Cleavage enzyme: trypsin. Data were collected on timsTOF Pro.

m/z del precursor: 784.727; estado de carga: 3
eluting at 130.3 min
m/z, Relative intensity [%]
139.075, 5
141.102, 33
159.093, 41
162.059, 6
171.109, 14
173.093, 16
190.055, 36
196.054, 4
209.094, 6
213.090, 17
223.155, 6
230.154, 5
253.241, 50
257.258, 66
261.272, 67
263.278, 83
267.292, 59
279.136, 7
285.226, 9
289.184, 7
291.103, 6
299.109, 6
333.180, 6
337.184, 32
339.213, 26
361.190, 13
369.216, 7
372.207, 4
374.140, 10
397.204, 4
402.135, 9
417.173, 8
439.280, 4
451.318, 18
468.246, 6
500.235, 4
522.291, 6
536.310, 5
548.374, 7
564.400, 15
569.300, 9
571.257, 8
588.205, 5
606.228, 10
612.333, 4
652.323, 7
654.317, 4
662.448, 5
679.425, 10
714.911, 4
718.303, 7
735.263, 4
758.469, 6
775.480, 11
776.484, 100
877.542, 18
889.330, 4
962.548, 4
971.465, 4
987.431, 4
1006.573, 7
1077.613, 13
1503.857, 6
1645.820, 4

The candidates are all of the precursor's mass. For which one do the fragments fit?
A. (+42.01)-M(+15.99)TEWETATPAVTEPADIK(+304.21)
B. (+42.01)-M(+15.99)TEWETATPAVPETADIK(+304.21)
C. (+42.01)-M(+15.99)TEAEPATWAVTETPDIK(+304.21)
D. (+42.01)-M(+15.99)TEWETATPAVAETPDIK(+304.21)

D; (+42.01)-M(+15.99)TEWETATPAVAETPDIK(+304.21).

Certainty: 99%
Ion assignments: 451.32 -> y1; 564.40 -> y2; 679.43 -> y3; 776.48 -> y4; 877.54 -> y5; 1006.57 -> y6; 1077.61 -> y7; 190.06 -> b1; 291.10 -> b2; 606.23 -> b4; 735.26 -> b5; 758.47 -> y4-18; 714.91 -> y11-17^2; 402.14 -> b3-18; 588.21 -> b4-18; 889.33 -> b7-18; 162.06 -> a1; 369.22 -> internal TPAV; 468.25 -> internal PAVAE; 159.09 -> imm W